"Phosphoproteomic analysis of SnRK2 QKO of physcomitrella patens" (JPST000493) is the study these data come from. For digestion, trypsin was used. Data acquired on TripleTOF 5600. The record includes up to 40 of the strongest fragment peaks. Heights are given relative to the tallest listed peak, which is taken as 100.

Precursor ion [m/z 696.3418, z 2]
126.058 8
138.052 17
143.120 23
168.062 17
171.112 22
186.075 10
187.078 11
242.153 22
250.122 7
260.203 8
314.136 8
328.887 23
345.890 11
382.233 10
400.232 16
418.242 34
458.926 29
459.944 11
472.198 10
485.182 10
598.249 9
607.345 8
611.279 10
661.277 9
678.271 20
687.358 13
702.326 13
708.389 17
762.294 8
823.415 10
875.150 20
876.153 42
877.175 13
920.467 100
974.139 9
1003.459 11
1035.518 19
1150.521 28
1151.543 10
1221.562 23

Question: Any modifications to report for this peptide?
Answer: No, nothing to report.

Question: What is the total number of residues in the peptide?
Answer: Number of residues: 13.

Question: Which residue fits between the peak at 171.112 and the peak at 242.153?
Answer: The two peaks differ by 71.041; this matches alanine (A), residue mass 71.037.

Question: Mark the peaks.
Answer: {"a2": 143.12, "b2": 171.11, "b3": 242.15, "PDT internal": 314.14, "b5": 472.20, "y5": 607.35, "y11²⁺": 611.28, "PDTFAE internal": 661.28, "y6": 708.39, "y7": 823.42, "y8": 920.47, "y9": 1035.52, "y10": 1150.52, "y11": 1221.56}

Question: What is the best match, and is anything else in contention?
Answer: GLADDPDTFAELK
Probability correct: 0.90
Runners-up: nothing close